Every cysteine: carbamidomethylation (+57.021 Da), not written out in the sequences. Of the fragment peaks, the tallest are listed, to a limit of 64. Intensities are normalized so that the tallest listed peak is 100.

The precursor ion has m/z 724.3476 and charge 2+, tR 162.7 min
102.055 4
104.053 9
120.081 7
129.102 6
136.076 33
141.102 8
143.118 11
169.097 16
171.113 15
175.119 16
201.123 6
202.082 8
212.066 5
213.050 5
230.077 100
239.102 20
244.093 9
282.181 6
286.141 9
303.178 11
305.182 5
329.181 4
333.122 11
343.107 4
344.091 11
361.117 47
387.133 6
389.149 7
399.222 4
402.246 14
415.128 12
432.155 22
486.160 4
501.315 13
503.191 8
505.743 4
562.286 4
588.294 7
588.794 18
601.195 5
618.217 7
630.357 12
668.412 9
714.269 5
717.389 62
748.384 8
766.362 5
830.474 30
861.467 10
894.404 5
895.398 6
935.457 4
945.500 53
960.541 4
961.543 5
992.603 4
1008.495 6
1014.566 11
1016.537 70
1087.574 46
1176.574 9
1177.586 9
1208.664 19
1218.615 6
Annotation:
102.055  imm. E
104.053  imm. M
175.119  y1
201.123  int. IS
202.082  a2
212.066  b2-H2O
213.050  b2-NH3
230.077  b2
303.178  y2
333.122  a3
343.107  b3-H2O
344.091  b3-NH3
361.117  b3
389.149  int. MAAD
402.246  y3
415.128  b4-NH3
432.155  b4
501.315  y4
503.191  b5
601.195  b6-NH3
618.217  b6
630.357  y5
714.269  b7-NH3
717.389  y6
830.474  y7
945.500  y8
1016.537  y9
1087.574  y10
1218.615  y11
Call: DNMAADISEVVQR [firm]
Mods: none | Formula: C58H98N18O23S | Monoisotopic mass: 1446.6773 Da | Share of listed intensity explained: 66% | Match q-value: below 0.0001 | Measured neutral mass: 1446.681 Da | Residues the ladder does not order: D1-N2

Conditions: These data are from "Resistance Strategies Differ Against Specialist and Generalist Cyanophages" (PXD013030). Protein digestion was performed with trypsin. Recorded with HCD fragmentation (instrument: Q Exactive).